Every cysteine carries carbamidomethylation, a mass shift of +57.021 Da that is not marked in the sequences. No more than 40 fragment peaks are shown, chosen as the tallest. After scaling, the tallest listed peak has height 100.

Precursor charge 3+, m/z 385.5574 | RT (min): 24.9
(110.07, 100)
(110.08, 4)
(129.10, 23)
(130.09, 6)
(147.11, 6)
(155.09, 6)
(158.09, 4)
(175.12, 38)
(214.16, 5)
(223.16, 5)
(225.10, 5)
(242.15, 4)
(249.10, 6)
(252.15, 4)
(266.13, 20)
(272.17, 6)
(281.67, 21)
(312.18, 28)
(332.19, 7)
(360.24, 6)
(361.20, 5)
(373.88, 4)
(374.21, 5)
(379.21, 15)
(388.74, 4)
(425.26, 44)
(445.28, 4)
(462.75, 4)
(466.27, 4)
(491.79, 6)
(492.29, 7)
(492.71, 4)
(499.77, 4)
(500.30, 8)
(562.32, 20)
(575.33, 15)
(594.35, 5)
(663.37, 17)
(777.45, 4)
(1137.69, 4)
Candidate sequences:
- HQLLTHLHR	0.99
Modifications: none
Elemental formula: C51H83N19O12
Intensity explained: 76%
Protein match: Separin (ESPL1, Q14674)
Residues: 1630-1638
Observed mass: 1153.650 Da
Fragment assignments:
175.12  y1
312.18  y2
425.26  y3
562.32  y4
281.67  y4(2+)
663.37  y5
332.19  y5(2+)
388.74  y6(2+)
266.13  b2
379.21  b3
492.29  b4
158.09  y1-17
500.30  y8-18(2+)
249.10  b2-17
361.20  b3-18
575.33  b5-18
214.16  int(QL-28)
242.15  int(QL)
110.07  immonium H

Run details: The specimen is from Homo sapiens. Proteins were subjected to digestion with trypsin. Fragment ions were generated by HCD.